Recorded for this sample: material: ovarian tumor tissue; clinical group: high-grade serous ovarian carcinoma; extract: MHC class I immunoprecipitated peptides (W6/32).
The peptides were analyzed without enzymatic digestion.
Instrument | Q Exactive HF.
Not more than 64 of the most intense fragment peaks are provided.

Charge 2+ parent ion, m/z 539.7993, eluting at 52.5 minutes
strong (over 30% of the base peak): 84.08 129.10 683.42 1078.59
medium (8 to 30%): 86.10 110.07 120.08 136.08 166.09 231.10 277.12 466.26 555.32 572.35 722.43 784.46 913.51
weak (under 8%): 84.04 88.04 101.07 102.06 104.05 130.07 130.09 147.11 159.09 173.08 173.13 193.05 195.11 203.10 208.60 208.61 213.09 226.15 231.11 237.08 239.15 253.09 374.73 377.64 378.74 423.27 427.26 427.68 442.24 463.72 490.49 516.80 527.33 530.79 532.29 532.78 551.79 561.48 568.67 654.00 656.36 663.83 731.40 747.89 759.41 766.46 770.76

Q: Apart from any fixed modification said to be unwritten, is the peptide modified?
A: No, nothing to report.

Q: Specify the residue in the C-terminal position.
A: It is phenylalanine (F).

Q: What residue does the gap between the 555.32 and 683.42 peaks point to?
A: A residue mass of 128.09, that of lysine (K), matches the observed gap of 128.10.

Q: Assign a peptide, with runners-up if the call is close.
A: VRDALKTEF
Match confidence: 99%

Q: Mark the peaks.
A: 1078.59 -> p | 683.42 -> b6 | 84.08 -> imm K-17 | 913.51 -> b8 | 120.08 -> imm F | 555.32 -> b5 | 86.10 -> imm L/I | 277.12 -> y2-18 | 784.46 -> b7 | 166.09 -> y1 | 766.46 -> b7-18 | 84.04 -> imm E-18 | 527.33 -> a5 | 239.15 -> b2-17 | 102.06 -> imm E | 530.79 -> p-18(2+) | 442.24 -> b4 | 88.04 -> imm D